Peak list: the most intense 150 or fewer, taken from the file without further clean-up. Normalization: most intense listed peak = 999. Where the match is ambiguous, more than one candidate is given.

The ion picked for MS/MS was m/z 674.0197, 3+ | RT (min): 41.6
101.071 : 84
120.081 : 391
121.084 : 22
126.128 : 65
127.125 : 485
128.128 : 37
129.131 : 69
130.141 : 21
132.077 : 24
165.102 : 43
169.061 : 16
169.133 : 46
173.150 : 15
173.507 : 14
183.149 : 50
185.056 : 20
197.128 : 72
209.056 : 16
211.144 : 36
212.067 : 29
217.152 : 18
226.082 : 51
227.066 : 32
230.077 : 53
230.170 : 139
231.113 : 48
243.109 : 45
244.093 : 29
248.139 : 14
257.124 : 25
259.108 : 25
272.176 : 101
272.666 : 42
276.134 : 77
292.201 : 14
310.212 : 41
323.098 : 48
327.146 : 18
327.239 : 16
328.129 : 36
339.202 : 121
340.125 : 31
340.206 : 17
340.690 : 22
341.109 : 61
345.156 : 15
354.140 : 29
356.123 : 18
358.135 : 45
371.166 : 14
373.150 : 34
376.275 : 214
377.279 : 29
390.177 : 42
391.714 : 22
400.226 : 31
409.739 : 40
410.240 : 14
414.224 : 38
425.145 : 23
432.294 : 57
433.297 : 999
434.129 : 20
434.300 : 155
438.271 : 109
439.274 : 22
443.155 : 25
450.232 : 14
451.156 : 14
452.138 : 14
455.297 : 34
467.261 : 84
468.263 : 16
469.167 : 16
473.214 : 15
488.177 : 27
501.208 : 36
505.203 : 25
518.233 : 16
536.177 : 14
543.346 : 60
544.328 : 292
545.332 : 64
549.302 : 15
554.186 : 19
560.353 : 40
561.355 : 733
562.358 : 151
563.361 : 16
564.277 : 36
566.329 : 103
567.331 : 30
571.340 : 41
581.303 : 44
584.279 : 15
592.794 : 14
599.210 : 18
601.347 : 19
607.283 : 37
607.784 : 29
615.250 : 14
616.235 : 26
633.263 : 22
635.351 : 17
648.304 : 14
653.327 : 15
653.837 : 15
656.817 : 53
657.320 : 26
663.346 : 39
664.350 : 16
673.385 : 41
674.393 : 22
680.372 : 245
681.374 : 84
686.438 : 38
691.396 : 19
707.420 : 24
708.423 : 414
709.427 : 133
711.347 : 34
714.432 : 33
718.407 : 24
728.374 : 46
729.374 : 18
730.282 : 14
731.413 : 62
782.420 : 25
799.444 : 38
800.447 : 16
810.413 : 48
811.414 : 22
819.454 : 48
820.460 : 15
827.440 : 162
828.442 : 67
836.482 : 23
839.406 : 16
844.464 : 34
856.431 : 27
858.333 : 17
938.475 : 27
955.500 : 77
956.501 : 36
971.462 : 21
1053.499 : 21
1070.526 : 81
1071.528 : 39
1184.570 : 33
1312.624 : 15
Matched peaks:
101.071 immonium Q
120.081 immonium F
121.084 immonium F iso1
126.128 reporter
127.125 reporter
128.128 reporter
129.131 reporter
130.141 reporter
169.133 a2
183.149 int. PL-CO
197.128 b2
211.144 int. PL
217.152 y2 2+
230.077 int. DN
230.170 whole tag
243.109 int. QN
244.093 int. QD
248.139 int. FQ-CO
257.124 int. QQ
272.666 y3-NH3 2+
276.134 int. FQ
292.201 b3-H2O
310.212 b3
339.202 int. PLQ
340.206 int. PLQ iso1
358.135 int. QDN
371.166 int. QQN
376.275 y1
377.279 y1 iso1
390.177 int. QNF
433.297 y2
434.300 y2 iso1
438.271 b4
439.274 b4 iso1
467.261 int. PLQQ
468.263 int. PLQQ iso1
505.203 int. NFQD
518.233 int. QQNF
543.346 y3-H2O
544.328 y3-NH3
545.332 y3-NH3 iso1
549.302 b5-NH3
561.355 y3
562.358 y3 iso1
563.361 y3 iso2
566.329 b5
567.331 b5 iso1
581.303 int. PLQQN
663.346 b6-NH3
664.350 b6-NH3 iso1
680.372 b6
681.374 b6 iso1
691.396 y4-NH3
708.423 y4
709.427 y4 iso1
728.374 int. PLQQNF
729.374 int. PLQQNF iso1
799.444 a7
800.447 a7 iso1
810.413 b7-NH3
811.414 b7-NH3 iso1
819.454 y5-NH3
820.460 y5-NH3 iso1
827.440 b7
828.442 b7 iso1
836.482 y5
938.475 b8-NH3
955.500 b8
956.501 b8 iso1
1053.499 b9-NH3
1070.526 b9
1071.528 b9 iso1
1184.570 b10
1312.624 b11
Sequences that fit:
1. VPLQQNFQDNQFQGK(tmt) (confidence 98%)
Elemental formula: C87[13C]4H139N24[15N]O27 | Monoisotopic mass: 2019.0377 Da | Matched intensity: 77% | Backbone bonds with an ion: 13 of 14 | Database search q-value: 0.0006 | Protein's organism: Homo sapiens | Order taken from the database: V1-P2

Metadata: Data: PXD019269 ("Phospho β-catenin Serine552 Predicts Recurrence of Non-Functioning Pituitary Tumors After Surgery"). The sample originates from Homo sapiens. Peptides were generated by digestion with trypsin. Instrument: LTQ Orbitrap; fragmentation: HCD.